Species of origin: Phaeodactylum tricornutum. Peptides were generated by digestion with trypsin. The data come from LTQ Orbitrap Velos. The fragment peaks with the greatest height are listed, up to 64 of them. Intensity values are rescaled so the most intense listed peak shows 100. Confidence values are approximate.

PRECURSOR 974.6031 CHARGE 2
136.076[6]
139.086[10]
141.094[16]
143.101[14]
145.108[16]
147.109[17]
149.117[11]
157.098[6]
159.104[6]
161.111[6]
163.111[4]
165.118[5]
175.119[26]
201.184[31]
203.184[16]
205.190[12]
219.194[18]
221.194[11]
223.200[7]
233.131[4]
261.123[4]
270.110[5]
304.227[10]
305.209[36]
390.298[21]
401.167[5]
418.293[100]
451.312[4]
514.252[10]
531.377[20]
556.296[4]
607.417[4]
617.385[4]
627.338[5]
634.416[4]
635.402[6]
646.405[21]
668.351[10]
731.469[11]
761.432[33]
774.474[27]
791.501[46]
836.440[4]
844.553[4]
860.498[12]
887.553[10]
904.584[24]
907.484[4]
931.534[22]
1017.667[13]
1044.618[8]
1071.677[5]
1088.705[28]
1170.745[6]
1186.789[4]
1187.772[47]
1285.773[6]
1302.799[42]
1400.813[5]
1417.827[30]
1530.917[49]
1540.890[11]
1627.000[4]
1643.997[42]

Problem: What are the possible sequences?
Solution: [+304.2054]-IIDDVAILPSK[+304.2054]R - high

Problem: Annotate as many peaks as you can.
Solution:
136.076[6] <?>
139.086[10] <?>
141.094[16] <?>
143.101[14] <?>
145.108[16] <?>
147.109[17] <?>
149.117[11] <?>
157.098[6] <?>
159.104[6] <?>
161.111[6] <?>
163.111[4] <?>
165.118[5] <?>
175.119[26] <y1>
201.184[31] <?>
203.184[16] <?>
205.190[12] <?>
219.194[18] <?>
221.194[11] <?>
223.200[7] <?>
233.131[4] <?>
261.123[4] <?>
270.110[5] <?>
304.227[10] <?>
305.209[36] <cleaved tag>
390.298[21] <a1>
401.167[5] <int DDVA>
418.293[100] <b1>
451.312[4] <?>
514.252[10] <?>
531.377[20] <b2>
556.296[4] <?>
607.417[4] <y2>
617.385[4] <?>
627.338[5] <?>
634.416[4] <?>
635.402[6] <?>
646.405[21] <b3>
668.351[10] <?>
731.469[11] <?>
761.432[33] <b4>
774.474[27] <y4-NH3>
791.501[46] <y4>
836.440[4] <?>
844.553[4] <?>
860.498[12] <b5>
887.553[10] <b11++>
904.584[24] <y5>
907.484[4] <?>
931.534[22] <b6>
1017.667[13] <y6>
1044.618[8] <b7>
1071.677[5] <y7-NH3>
1088.705[28] <y7>
1170.745[6] <y8-NH3>
1186.789[4] <?>
1187.772[47] <y8>
1285.773[6] <y9-NH3>
1302.799[42] <y9>
1400.813[5] <?>
1417.827[30] <y10>
1530.917[49] <y11>
1540.890[11] <?>
1627.000[4] <?>
1643.997[42] <?>

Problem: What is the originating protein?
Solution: 40S ribosomal protein S17 (PTTT1_LOCUS51607, A0A8J9X8E5), residues 32 to 43.

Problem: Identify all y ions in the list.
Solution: y1, y2, y4, y5, y6, y7, y8, y9, y10 and y11.

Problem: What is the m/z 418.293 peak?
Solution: m/z 418.293 is labelled b1, which refers to the first residue (I), charge 1+.

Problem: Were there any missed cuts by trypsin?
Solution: Count: 1. Location: after K11.